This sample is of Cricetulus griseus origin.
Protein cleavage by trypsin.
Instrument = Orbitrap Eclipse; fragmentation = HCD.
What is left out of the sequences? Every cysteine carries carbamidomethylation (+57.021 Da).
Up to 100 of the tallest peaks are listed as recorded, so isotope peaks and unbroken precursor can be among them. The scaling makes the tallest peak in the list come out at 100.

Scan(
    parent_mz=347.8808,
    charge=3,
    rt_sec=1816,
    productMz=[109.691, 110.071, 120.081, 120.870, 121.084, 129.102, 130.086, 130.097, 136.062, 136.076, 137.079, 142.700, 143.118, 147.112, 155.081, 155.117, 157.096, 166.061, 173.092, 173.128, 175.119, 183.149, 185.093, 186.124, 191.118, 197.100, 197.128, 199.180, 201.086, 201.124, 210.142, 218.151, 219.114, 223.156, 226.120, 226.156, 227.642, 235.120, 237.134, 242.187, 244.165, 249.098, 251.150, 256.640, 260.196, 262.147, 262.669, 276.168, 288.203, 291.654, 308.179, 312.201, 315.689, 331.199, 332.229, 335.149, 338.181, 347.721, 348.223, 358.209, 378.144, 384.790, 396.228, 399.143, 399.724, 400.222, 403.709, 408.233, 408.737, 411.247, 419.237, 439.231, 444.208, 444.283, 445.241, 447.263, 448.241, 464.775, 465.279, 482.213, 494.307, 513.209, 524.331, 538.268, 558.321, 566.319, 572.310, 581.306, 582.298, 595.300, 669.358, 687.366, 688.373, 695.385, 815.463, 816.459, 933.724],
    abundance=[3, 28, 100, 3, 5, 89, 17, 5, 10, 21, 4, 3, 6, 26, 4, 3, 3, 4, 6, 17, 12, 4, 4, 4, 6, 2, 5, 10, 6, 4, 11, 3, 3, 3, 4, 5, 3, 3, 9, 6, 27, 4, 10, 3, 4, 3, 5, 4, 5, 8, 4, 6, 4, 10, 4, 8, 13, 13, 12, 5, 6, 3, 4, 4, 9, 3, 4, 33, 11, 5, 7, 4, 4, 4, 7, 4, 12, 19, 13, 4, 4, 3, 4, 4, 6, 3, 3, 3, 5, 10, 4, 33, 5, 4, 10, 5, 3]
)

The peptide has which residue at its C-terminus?
Residue: lysine (K).

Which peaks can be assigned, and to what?
147.112 y1+ +K, 244.165 y2+ +P, 331.199 y3+ +S, 444.283 y4+ +L, 558.321 y5+ +N, 687.366 y6+ +E, 815.463 y7+ +K, 408.233 y7++, 464.775 y8++ +I, 129.102 y1-H2O+, 130.086 y1-NH3+, 226.156 y2-H2O+, 157.096 y3-H2O++, 669.358 y6-H2O+, 399.724 y7-NH3++, 199.180 a2+, 444.208 internal ENLS, 400.222 y7-NH3++ M+1, 408.737 y7++ M+1, 465.279 y8++ M+1, 688.373 y6+ M+1, 816.459 y7+ M+1

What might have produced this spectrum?
* IIKENLSPK 99%